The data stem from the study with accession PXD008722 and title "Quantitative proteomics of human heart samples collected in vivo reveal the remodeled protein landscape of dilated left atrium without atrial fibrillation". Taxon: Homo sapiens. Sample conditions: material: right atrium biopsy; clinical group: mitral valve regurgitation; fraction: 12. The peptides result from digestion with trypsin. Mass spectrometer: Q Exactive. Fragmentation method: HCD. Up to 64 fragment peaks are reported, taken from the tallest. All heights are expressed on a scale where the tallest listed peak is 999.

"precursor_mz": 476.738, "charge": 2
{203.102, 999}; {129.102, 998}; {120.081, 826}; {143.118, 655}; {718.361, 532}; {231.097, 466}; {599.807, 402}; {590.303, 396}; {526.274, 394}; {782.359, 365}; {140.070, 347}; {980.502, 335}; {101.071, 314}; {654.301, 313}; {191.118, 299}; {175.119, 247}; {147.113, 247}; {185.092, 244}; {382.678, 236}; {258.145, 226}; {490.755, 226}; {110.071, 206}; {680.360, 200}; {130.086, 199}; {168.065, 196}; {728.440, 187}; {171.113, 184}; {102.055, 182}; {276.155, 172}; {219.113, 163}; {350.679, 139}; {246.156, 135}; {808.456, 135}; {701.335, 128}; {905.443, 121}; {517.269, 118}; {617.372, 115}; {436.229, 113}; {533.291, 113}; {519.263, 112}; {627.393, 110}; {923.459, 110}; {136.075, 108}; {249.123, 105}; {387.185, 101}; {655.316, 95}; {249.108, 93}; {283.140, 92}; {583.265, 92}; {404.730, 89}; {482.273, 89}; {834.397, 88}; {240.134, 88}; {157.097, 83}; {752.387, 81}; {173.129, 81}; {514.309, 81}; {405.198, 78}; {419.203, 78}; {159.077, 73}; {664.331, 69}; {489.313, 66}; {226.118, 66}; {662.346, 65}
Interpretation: AVQAM(ox)W(kyn)AR (likely)
Observed mass: 951.461 Da
Assigned peaks: y1 at 175.119 | y2 at 246.156 | y3 at 436.229 | y4 at 583.265 | y5 at 654.301 | y6 at 782.359 | b2 at 171.113 | y3-NH3 at 419.203 | y4-CH4SO at 519.263 | y5-CH4SO at 590.303 | y6-CH4SO at 718.361 | a2 at 143.118 | Imm-Q at 101.071